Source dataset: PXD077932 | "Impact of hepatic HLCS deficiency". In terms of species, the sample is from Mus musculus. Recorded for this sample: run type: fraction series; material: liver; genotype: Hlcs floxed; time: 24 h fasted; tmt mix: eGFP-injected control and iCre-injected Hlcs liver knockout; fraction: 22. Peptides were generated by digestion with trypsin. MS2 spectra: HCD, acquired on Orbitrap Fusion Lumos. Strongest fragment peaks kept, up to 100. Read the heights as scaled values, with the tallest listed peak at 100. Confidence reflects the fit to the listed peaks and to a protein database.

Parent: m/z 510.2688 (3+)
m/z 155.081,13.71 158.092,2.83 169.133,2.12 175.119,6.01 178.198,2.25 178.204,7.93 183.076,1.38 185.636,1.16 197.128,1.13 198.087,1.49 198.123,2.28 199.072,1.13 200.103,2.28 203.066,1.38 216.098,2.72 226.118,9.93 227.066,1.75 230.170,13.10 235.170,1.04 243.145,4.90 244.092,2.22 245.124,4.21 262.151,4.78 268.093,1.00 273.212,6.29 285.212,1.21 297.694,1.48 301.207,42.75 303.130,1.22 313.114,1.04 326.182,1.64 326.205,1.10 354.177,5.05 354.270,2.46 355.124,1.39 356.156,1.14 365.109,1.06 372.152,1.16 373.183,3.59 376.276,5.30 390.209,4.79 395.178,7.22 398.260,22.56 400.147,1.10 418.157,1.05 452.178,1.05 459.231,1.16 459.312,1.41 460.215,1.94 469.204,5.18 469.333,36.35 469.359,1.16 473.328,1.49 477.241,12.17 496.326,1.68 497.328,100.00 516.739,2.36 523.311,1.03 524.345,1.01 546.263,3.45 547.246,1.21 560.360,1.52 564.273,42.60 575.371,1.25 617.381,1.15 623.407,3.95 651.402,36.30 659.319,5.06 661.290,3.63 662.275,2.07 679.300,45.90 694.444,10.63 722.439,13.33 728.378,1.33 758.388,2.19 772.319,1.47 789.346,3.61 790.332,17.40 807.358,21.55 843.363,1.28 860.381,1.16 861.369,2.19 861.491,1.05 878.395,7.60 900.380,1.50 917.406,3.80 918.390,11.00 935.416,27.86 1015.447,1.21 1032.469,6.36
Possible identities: {"(tmt)-APVPGAQN(deam)SSQSR": "99%"}
Elemental formula: C60[13C]4H106N19[15N]O23 | Error: +0.1 ppm | Bond coverage: 12 of 12 | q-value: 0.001 | Organism: Mus musculus | Precursor neutral mass: 1527.785 Da | Residues whose order the peaks leave open: none
Marked peaks: y1 at 175.119 | y2 at 262.151 | y3 at 390.209 | y4 at 477.241 | y5 at 564.273 | y6 at 679.300 | y7 at 807.358 | y8 at 878.395 | y9 at 935.416 | y10 at 1032.469 | y10^2+ at 516.739 | b1 at 301.207 | b2 at 398.260 | b3 at 497.328 | b5 at 651.402 | b6 at 722.439 | y1-17 at 158.092 | y2-17 at 245.124 | y3-17 at 373.183 | y4-18 at 459.231 | y4-17 at 460.215 | y5-18 at 546.263 | y5-17 at 547.246 | y6-18 at 661.290 | y6-17 at 662.275 | y7-18 at 789.346 | y7-17 at 790.332 | y7-18^2+ at 395.178 | y8-18 at 860.381 | y8-17 at 861.369 | y9-18 at 917.406 | y9-17 at 918.390 | y10-17 at 1015.447 | a1 at 273.212 | a3 at 469.333 | a5 at 623.407 | a6 at 694.444 | internal-PG at 155.081 | internal-PV-28 at 169.133 | internal-PV at 197.128 | internal-SQ-18 at 198.087 | internal-AQ at 200.103 | internal-N(deam)S at 203.066 | internal-SQ at 216.098 | internal-PGA at 226.118 | internal-QN(deam) at 244.092 | internal-SSQ at 303.130 | internal-PGAQ at 354.177 | internal-GAQN(deam) at 372.152 | internal-QN(deam)SS at 418.157 | internal-PGAQN(deam) at 469.204 | intact tag at 230.170